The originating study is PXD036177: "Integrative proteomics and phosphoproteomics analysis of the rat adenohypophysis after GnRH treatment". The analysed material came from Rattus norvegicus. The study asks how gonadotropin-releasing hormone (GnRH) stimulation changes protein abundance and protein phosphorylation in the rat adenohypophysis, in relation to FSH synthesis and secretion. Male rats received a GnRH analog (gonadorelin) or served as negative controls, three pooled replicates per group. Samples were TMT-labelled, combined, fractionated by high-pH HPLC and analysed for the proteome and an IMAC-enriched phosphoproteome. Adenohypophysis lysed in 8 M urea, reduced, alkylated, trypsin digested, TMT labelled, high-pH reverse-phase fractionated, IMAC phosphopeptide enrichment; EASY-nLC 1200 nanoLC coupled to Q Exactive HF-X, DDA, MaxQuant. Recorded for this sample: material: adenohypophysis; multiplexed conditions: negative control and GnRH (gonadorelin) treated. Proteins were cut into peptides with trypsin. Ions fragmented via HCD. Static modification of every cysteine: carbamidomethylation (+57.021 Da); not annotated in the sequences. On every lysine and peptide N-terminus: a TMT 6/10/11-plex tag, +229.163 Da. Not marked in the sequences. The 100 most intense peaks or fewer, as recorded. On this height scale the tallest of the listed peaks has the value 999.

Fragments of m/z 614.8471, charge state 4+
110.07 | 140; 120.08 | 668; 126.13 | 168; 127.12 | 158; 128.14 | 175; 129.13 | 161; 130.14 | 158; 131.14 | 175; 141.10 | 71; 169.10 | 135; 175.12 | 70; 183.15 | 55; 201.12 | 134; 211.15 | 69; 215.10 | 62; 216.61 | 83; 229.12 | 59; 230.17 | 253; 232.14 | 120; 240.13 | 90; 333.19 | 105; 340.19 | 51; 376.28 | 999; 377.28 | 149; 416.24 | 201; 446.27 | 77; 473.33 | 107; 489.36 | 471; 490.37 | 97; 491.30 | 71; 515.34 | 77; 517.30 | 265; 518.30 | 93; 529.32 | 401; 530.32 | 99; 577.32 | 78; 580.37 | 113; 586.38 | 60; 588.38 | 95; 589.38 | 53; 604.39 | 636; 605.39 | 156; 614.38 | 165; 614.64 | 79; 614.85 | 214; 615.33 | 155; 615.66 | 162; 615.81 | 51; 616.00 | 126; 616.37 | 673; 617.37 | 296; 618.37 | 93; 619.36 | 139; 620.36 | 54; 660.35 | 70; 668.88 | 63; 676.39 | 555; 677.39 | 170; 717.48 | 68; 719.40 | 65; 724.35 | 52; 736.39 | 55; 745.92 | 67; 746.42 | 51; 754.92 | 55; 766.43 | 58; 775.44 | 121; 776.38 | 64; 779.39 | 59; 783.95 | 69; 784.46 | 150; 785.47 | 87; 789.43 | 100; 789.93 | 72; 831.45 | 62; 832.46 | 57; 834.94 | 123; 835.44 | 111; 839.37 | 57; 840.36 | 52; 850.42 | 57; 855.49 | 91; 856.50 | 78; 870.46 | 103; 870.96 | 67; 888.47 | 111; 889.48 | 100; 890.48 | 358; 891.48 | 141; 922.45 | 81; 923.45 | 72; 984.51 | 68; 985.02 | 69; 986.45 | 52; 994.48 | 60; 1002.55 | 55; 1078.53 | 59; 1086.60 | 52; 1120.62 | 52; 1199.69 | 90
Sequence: ADIFVDPVLHTACALDIK 99%
Mods: only the fixed ones | Chemical formula: C106[13C]8H184N24[15N]2O31S | Calculated mass: 2455.3551 Da | Bonds covered: 14 of 17 | Protein: Golgi apparatus protein 1 (Glg1, Q62638) | Neutral mass: 2455.359 Da | Stretches of unproven order: A1-D2, V5-D6, P7-V8
Peaks accounted for: [(376.28, "y(1)"), (489.36, "y(2)"), (604.39, "y(3)"), (717.48, "y(4)"), (1120.62, "y(8)"), (783.95, "y(12) 2+"), (416.24, "b(2)"), (529.32, "b(3)"), (676.39, "b(4)"), (890.48, "b(6)"), (1086.60, "b(8)"), (1199.69, "b(9)"), (668.88, "b(10) 2+"), (719.40, "b(11) 2+"), (754.92, "b(12) 2+"), (834.94, "b(13) 2+"), (870.46, "b(14) 2+"), (984.51, "b(16) 2+"), (586.38, "y(3)-H2O"), (1002.55, "y(7)-NH3"), (745.92, "b(12)-H2O 2+"), (614.85, "parent 4+"), (201.12, "int(DI-CO)"), (215.10, "int(VD)"), (229.12, "int(DI)"), (110.07, "immonium H"), (120.08, "immonium F"), (230.17, "intact tag"), (126.13, "tag reporter"), (127.12, "tag reporter"), (128.14, "tag reporter"), (129.13, "tag reporter"), (130.14, "tag reporter"), (131.14, "tag reporter"), (377.28, "y(1) M+1"), (490.37, "y(2) M+1"), (530.32, "b(3) M+1"), (605.39, "y(3) M+1"), (677.39, "b(4) M+1"), (835.44, "b(13) 2+ M+1"), (870.96, "b(14) 2+ M+1"), (891.48, "b(6) M+1"), (985.02, "b(16) 2+ M+1")]